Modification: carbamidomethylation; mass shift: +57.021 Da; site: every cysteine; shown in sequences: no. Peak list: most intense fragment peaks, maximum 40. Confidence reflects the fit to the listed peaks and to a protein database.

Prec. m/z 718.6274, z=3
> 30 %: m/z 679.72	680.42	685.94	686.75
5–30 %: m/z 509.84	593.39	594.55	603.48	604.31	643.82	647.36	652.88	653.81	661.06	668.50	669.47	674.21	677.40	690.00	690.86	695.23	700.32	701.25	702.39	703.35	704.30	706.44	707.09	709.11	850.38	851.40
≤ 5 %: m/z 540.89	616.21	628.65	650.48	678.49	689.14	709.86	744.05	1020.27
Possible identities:
1) ETRNS[+79.9663]WDS[+79.9663]PAFSNDVIR	55%
2) ET[+79.9663]RNSWDS[+79.9663]PAFSNDVIR	30%
Protein: IQ motif and SEC7 domain-containing protein 1 (Iqsec1, Q8R0S2); Location: 506-522; Species: Mus musculus; Observed mass: 2152.860 Da
Assigned peaks (first sequence):
m/z 616.21: y5
m/z 703.35: y6
m/z 850.38: y7
m/z 509.84: y9^2+
m/z 593.39: y10^2+
m/z 744.05: y12^2+
m/z 652.88: b10^2+
m/z 643.82: b10-H2O^2+
m/z 677.40: b11-H3PO4^2+
m/z 685.94: prec-H3PO4^3+
m/z 704.30: y6 13C
m/z 851.40: y7 13C

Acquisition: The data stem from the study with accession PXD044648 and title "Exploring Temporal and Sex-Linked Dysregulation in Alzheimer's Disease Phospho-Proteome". Organism: Mus musculus. Sample conditions: material: hippocampus; time: 9 months of age; extract: TiO2-enriched phosphopeptides. Enzyme: trypsin. Fragmentation by CID; spectra measured on LTQ Orbitrap Elite. MS2 resolution: low (0.5 m/z tolerance).